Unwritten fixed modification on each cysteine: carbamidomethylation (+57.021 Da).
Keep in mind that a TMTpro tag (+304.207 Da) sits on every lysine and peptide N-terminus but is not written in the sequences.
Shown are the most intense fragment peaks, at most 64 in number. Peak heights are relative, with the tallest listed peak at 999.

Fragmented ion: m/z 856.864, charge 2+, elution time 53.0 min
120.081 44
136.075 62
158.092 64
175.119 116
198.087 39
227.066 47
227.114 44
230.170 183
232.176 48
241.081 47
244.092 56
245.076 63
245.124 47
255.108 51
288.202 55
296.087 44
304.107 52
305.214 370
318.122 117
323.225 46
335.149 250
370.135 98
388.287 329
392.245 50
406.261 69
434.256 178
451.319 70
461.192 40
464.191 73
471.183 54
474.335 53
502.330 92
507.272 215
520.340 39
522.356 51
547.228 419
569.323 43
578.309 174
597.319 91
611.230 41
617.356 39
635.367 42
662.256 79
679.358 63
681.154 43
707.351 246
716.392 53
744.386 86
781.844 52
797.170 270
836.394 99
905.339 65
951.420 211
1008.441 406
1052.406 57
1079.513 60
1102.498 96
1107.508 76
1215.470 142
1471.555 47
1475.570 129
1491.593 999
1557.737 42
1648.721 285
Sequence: EYFNEDM[+15.9949]ECR - near certain
Mods: oxidation on M7 | Theoretical neutral mass: 1711.7143 Da | Matched intensity: 33% | Protein: Prolyl 3-hydroxylase 2 (P3h2, Q8CG71) | Protein positions: 234-243 | Species: Mus musculus | Order not shown by the fragments: N4-D6
Fragment ions:
120.081 44 immonium F
136.075 62 immonium Y
158.092 64 y1-NH3
175.119 116 y1
198.087 39 n/a
227.066 47 n/a
227.114 44 n/a
230.170 183 n/a
232.176 48 n/a
241.081 47 n/a
244.092 56 n/a
245.076 63 n/a
245.124 47 n/a
255.108 51 n/a
288.202 55 n/a
296.087 44 n/a
304.107 52 n/a
305.214 370 whole tag
318.122 117 y2-NH3
323.225 46 n/a
335.149 250 y2
370.135 98 n/a
388.287 329 n/a
392.245 50 n/a
406.261 69 a1
434.256 178 b1
451.319 70 n/a
461.192 40 n/a
464.191 73 y3
471.183 54 n/a
474.335 53 n/a
502.330 92 n/a
507.272 215 n/a
520.340 39 n/a
522.356 51 n/a
547.228 419 y4-CH4SO
569.323 43 a2
578.309 174 n/a
597.319 91 b2
611.230 41 y4
617.356 39 n/a
635.367 42 n/a
662.256 79 y5-CH4SO
679.358 63 n/a
681.154 43 n/a
707.351 246 n/a
716.392 53 a3
744.386 86 b3
781.844 52 n/a
797.170 270 n/a
836.394 99 n/a
905.339 65 y7-CH4SO
951.420 211 n/a
1008.441 406 n/a
1052.406 57 y8-CH4SO
1079.513 60 n/a
1102.498 96 b6
1107.508 76 n/a
1215.470 142 y9-CH4SO
1471.555 47 n/a
1475.570 129 n/a
1491.593 999 n/a
1557.737 42 n/a
1648.721 285 n/a

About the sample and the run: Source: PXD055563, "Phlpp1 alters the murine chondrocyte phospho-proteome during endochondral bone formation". The sample analysed here came from Mus musculus. Experimental condition: material: chondrocytes; extract: total protein (unenriched); fraction: 09. Enzymatic digestion was performed using trypsin. Spectrometer: Orbitrap Fusion Lumos.